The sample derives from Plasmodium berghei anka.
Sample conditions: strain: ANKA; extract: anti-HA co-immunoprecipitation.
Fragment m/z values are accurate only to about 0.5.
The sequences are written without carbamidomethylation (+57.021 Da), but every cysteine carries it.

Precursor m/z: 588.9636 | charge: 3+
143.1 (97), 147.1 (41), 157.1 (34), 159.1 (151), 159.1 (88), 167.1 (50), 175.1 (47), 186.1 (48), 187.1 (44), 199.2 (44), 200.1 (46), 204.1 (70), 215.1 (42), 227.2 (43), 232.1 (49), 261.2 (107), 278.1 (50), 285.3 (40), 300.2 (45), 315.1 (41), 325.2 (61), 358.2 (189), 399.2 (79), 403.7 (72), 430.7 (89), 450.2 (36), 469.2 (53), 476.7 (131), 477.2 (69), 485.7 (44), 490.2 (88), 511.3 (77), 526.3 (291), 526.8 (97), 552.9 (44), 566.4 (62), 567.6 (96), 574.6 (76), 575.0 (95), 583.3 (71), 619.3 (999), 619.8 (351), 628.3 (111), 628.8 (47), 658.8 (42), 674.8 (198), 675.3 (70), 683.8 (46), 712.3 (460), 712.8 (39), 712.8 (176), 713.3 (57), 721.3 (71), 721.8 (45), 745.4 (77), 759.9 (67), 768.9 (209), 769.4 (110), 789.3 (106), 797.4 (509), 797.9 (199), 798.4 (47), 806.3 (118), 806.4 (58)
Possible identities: unidentified